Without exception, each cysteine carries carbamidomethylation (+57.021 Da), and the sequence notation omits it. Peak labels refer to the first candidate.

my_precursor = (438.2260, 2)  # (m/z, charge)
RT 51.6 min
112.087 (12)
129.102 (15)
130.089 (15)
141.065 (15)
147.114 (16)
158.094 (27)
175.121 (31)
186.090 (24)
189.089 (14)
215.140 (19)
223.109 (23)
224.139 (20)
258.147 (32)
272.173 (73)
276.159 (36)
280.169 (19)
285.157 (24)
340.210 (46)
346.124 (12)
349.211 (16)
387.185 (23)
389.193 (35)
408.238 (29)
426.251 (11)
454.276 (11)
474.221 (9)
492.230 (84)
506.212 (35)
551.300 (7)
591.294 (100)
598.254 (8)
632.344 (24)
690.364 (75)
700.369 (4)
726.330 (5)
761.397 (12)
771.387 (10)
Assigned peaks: 129.102 [y1-18], 147.114 [y1], 158.094 [a2], 186.090 [b2], 258.147 [y2-18], 276.159 [y2], 285.157 [b3], 346.124 [int(SEE)], 387.185 [y3-18], 474.221 [y4-18], 492.230 [y4], 591.294 [y5], 690.364 [y6], 761.397 [y7]
ID: NAVVSEEK [near certain, 99%]
Modified residues: none
Formula: C36H62N10O15
Monoisotopic mass: 874.4396 Da
Error: -2.5 ppm
Explained intensity: 50%
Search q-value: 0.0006
Precursor neutral mass: 874.437 Da
Order not fixed by the main ion series: S5-E6

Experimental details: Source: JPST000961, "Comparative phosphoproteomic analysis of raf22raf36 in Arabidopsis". Origin (species): Arabidopsis thaliana. Peptides were generated by digestion with trypsin. MS/MS acquired on TripleTOF 5600.